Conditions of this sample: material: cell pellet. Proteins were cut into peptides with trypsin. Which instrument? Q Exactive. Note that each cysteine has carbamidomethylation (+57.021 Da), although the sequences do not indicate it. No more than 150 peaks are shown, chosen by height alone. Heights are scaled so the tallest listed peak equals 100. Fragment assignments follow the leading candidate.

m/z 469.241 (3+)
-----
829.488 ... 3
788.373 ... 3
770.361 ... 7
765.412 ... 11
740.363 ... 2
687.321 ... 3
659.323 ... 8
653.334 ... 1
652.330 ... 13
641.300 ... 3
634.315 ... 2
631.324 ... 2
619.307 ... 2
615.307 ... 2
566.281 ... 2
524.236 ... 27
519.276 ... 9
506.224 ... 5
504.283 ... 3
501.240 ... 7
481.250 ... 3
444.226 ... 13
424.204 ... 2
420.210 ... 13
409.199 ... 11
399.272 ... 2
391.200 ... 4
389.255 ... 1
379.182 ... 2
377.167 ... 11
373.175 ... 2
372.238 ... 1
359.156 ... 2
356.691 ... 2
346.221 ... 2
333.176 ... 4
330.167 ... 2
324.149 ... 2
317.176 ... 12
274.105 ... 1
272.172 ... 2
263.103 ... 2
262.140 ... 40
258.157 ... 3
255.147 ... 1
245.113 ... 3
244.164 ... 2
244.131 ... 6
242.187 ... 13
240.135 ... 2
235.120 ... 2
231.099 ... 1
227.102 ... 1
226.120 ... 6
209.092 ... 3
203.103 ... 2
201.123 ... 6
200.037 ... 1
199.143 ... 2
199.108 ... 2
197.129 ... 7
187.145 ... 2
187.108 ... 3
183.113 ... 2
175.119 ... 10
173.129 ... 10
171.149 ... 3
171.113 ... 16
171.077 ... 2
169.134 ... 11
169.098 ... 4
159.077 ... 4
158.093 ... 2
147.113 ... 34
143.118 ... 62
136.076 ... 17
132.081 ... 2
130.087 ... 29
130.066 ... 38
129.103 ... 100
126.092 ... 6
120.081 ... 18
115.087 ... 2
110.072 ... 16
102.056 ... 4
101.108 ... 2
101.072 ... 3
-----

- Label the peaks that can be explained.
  [(101.108, "imm. K"), (129.103, "y1-H2O+"), (130.087, "y1-NH3+"), (147.113, "y1+"), (244.131, "y2-H2O+"), (245.113, "y2-NH3+"), (258.157, "b2+"), (262.140, "y2+"), (274.105, "int. SAD"), (333.176, "y3+"), (373.175, "int. VSAD"), (420.210, "y4+"), (444.226, "b4+"), (501.240, "b5+"), (519.276, "y5+"), (566.281, "y11-NH3++"), (659.323, "a6+"), (687.321, "b6+"), (770.361, "b7-H2O+"), (788.373, "b7+")]

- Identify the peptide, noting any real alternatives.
  TRADGWTVVSADK
Certainty: 0.99

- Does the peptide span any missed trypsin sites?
  The count is 1, after R2.

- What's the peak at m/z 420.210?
  m/z 420.210 is assigned as y4+, that is, the last 4 residues (SADK), charge 1+.

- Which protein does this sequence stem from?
  Methionine aminopeptidase (map, A0AA87TFE0, Treponema medium), residues 214 to 226.